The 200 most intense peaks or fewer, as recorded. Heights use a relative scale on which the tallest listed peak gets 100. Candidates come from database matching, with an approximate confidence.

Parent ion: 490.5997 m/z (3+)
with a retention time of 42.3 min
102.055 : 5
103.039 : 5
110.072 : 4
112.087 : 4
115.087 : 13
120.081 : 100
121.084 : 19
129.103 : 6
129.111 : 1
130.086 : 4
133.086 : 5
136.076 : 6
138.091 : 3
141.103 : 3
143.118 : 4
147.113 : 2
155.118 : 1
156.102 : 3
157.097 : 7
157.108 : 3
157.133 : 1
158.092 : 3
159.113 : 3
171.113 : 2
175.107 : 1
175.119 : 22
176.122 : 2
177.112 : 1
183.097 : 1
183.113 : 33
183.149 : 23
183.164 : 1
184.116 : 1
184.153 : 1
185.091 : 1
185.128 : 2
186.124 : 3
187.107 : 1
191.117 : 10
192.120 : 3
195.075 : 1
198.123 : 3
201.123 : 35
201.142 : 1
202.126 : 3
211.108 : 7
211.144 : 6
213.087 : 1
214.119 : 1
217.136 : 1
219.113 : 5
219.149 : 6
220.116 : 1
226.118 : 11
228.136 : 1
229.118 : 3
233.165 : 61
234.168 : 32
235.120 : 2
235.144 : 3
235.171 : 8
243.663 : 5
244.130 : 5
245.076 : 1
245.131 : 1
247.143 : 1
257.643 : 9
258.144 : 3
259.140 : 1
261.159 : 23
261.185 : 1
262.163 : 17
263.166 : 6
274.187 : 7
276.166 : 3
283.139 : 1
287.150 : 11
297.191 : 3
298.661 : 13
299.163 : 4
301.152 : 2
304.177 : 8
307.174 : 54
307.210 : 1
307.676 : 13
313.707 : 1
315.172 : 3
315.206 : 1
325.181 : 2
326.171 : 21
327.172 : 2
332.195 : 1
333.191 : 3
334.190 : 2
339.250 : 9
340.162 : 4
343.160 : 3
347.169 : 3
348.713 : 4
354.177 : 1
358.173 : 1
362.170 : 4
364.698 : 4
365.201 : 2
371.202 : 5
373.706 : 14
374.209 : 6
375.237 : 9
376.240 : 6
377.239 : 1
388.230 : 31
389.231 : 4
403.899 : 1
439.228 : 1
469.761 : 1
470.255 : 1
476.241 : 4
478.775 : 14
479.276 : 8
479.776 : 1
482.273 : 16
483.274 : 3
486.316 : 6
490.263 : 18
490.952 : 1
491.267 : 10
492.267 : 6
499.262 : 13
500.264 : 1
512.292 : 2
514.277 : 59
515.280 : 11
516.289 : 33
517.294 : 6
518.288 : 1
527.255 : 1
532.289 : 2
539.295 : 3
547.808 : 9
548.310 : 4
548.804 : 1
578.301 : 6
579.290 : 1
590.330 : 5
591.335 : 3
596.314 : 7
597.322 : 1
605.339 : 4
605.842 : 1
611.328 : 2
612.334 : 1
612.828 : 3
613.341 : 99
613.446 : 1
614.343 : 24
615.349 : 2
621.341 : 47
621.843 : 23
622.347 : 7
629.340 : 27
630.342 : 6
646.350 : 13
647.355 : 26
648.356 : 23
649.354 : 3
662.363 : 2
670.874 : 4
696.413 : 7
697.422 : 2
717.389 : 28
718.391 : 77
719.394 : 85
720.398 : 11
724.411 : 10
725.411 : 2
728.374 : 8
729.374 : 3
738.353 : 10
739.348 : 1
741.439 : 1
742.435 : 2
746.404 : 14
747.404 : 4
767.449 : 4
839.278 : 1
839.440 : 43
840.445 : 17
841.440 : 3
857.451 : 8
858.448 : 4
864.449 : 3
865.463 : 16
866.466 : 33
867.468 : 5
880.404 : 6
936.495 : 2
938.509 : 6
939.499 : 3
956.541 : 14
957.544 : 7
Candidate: EVFRPIDPQNVR
Confidence: 99%
Explained intensity: 52%
Bonds covered: 11 of 11
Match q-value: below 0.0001
From protein: Cysteine--tRNA ligase (cysS, A1B9D5)
Species: Paracoccus denitrificans
Precursor neutral mass: 1468.777 Da
Residues whose order the peaks leave open: none
Fragment annotation:
a1: 102.055
Imm-R-NH3: 112.087
Imm-F: 120.081
Imm-F iso1: 121.084
y1-H2O: 157.108
y1-NH3: 158.092
y1: 175.119
y1 iso1: 176.122
int PI-CO: 183.149
int PI-CO iso1: 184.153
int DP-CO: 185.091
int NV-CO: 186.124
int PQ-CO: 198.123
a2: 201.123
a2 iso1: 202.126
b2-H2O: 211.108
int PI: 211.144
int DP: 213.087
int NV: 214.119
int VF-CO: 219.149
int PQ: 226.118
b2: 229.118
int VF: 247.143
b4-H2O^2+: 257.643
b4-H2O^2+ iso1: 258.144
y2: 274.187
y5-NH3^2+: 298.661
y5-NH3^2+ iso1: 299.163
int FR: 304.177
y5^2+: 307.174
y5^2+ iso1: 307.676
b5^2+: 315.172
int PID: 326.171
int PID iso1: 327.172
int PQN: 340.162
b3-H2O: 358.173
y3-NH3: 371.202
y3: 388.230
y3 iso1: 389.231
int PQNV: 439.228
y8^2+: 469.761
int RPID: 482.273
int RPID iso1: 483.274
y4-NH3: 499.262
y4-NH3 iso1: 500.264
b4-H2O: 514.277
b4-H2O iso1: 515.280
y4: 516.289
y4 iso1: 517.294
b4: 532.289
y9-NH3^2+: 539.295
y9^2+: 547.808
y9^2+ iso1: 548.310
y5-NH3: 596.314
y5-NH3 iso1: 597.322
b5-H2O: 611.328
y10-NH3^2+: 612.828
y5: 613.341
y5 iso1: 614.343
y5 iso2: 615.349
y10^2+: 621.341
y10^2+ iso1: 621.843
y10^2+ iso2: 622.347
b5: 629.340
b5 iso1: 630.342
y11-NH3^2+: 662.363
y11^2+: 670.874
b6-H2O: 724.411
b6-H2O iso1: 725.411
y6: 728.374
y6 iso1: 729.374
b7-H2O: 839.440
b7-H2O iso1: 840.445
b7: 857.451
b7 iso1: 858.448
b8-H2O: 936.495
y8: 938.509
Likely co-fragmented peptide: IFAGVDVTR, 2+, precursor 489.27. Ions: b2 261.159, y2 276.166, b3 332.195, y3 375.237, y4 490.263, y6 646.350, y7 717.389

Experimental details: The sample material stems from Paracoccus denitrificans SD1. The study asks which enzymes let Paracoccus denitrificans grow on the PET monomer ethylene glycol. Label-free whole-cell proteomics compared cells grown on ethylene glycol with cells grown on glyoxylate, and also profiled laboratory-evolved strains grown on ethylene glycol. The proteins had been digested by trypsin. Tandem mass spectra were obtained on Orbitrap Exploris 480 by means of HCD fragmentation.